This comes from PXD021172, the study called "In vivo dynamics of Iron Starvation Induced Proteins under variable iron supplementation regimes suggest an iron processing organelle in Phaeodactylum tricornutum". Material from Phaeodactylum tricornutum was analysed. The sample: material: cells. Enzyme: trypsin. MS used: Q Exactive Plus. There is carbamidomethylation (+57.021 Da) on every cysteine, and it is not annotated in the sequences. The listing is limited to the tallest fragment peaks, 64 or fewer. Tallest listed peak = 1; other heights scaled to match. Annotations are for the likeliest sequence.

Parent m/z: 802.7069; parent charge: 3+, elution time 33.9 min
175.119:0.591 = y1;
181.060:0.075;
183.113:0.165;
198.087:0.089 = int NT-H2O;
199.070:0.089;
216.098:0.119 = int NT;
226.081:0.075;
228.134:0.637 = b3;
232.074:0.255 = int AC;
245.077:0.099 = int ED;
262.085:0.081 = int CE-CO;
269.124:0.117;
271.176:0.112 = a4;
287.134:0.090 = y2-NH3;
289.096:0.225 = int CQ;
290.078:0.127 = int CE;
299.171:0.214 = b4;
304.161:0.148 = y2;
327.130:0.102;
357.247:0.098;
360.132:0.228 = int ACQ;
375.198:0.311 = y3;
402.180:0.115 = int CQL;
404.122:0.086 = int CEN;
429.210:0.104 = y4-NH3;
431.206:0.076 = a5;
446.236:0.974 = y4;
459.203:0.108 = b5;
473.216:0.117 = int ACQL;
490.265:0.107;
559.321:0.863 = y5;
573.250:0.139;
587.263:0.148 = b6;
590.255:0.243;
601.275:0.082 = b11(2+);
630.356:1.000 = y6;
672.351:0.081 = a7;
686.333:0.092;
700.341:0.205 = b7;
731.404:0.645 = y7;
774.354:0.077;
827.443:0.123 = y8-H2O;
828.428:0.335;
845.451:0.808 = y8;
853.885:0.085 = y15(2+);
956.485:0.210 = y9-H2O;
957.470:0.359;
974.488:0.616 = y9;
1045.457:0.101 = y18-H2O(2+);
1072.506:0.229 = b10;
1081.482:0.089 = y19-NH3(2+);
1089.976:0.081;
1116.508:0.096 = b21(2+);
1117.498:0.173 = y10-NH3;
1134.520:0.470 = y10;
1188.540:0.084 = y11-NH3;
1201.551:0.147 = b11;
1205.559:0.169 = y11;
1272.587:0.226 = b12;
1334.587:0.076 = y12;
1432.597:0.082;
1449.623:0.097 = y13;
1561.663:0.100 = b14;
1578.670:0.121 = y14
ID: AGVACQLKEDEACENTAIAAER
Match confidence: 0.99
Modified residues: only the fixed ones
Calculated monoisotopic mass: 2405.0951 Da
Mass error: +1.6 ppm
Intensity explained: 84%
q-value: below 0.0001
Precursor neutral mass: 2405.099 Da
Order taken from the database: A1-V3